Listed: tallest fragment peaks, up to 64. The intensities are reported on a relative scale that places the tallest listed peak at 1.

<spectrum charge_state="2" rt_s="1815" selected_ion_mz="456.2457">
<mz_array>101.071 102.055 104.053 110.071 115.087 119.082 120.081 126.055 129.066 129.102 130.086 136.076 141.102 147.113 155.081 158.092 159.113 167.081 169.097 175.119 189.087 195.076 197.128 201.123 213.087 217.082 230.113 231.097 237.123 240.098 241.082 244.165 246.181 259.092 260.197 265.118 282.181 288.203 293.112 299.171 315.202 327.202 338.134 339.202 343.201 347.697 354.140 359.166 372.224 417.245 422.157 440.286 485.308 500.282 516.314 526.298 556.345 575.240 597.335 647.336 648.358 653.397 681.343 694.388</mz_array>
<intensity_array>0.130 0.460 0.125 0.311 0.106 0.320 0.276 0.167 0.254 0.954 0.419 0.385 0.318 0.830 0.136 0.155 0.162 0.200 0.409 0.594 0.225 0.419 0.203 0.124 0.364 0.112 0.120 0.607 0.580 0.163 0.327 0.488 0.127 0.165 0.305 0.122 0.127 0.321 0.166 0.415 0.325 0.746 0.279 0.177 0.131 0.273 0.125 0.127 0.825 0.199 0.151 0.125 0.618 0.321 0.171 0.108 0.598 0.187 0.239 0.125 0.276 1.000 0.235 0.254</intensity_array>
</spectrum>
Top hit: EEPALGPAK (confident)
Formula: C40H66N10O14
Theoretical neutral mass: 910.4760 Da
Precursor mass error: +0.9 ppm
Bond coverage: 6 of 8
From protein: Single-minded homolog 2 (SIM2, Q14190)
Position in protein: 551-559
Neutral mass: 910.477 Da
Order not shown by the fragments: P7-A8
What each peak is: 147.113: y1, 315.202: y3, 372.224: y4, 485.308: y5, 556.345: y6, 653.397: y7, 327.202: y7²⁺, 259.092: b2, 129.102: y1-H2O, 130.086: y1-NH3, 201.123: y2-NH3, 241.082: b2-H2O, 338.134: b3-H2O, 102.055: a1, 231.097: a2, 282.181: internal-PAL, 339.202: internal-PALG

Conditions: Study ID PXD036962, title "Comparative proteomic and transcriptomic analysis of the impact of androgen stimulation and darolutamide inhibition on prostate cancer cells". The sample was taken from Homo sapiens. The digestion used trypsin. Instrument: Q Exactive Plus (fragmentation by HCD).